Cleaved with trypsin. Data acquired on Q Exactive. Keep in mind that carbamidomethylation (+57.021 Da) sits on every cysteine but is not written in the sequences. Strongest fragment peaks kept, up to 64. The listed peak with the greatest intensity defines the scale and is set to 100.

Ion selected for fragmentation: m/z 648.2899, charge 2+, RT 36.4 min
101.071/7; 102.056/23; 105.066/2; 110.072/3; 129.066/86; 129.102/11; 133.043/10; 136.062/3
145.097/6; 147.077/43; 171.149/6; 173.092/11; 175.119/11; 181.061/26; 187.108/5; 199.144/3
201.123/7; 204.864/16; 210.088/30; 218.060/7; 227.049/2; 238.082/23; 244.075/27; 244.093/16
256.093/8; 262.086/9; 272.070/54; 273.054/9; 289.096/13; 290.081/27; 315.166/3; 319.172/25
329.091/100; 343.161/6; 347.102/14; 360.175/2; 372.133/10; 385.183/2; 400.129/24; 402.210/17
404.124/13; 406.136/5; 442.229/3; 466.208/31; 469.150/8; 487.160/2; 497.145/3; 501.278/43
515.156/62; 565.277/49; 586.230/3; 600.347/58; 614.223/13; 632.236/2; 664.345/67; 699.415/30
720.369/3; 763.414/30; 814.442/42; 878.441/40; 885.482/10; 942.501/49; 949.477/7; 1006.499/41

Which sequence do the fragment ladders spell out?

The 2+ precursor at m/z 648.2899 corresponds to a neutral mass of 1294.565 Da.

Series: y; read from: C-terminus; start: water plus a proton (19.018):
y1 175.119: +156.101 = R
y3 319.172: +144.053 = a gap (could be G + S, in either order)
y4 466.208: +147.036 = M(+15.99)
y5 565.277: +99.069 = V
y6 664.345: +99.068 = V
y7 763.414: +99.069 = V
y8 878.441: +115.027 = D
y9 949.477: +71.036 = A
y10 1006.499: +57.022 = G
Intact peptide (MH+) less the final y ion: 289.07 = a gap (could be C(+57.02) + E, in either order)

The b-ion series, read from the N-terminus, with a start of 1.007 (one proton):
b2 290.081: +289.074 = a gap (could be C(+57.02) + E, in either order)
b3 347.102: +57.021 = G
b? 632.236: +285.134 = a gap (could be E + R, or V + W, in either order)

What the steps support is <gap 289.074>GADVVVM(+15.99)<gap 144.053>R; they leave the rest open.

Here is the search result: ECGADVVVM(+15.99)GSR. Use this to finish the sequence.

- EC(+57.02): calculated 289.073, observed 289.074
- GS: calculated 144.053, observed 144.053
Total: 1294.565 Da calculated, 1294.565 Da from the precursor.

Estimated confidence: 99%
Fragment assignments: y1 (175.119), y3 (319.172), y4 (466.208), y5 (565.277), y6 (664.345), y7 (763.414), y8 (878.441), y9 (949.477), y10 (1006.499), b2 (290.081), b3 (347.102), b6 (632.236), y4-64 (402.210), y5-64 (501.278), y6-64 (600.347), y7-64 (699.415), y8-64 (814.442), y9-64 (885.482), y10-64 (942.501), b2-18 (272.070), b3-18 (329.091), b4-18 (400.129), b5-18 (515.156), b6-18 (614.223), a1 (102.056), a2 (262.086), internal GA-28 (101.071), internal GA (129.066), internal VV-28 (171.149), internal VV (199.144), internal CG (218.060), internal GAD (244.093), internal CGA (289.096), internal GADV (343.161), internal CGAD (404.124), C(cam) immonium (133.043)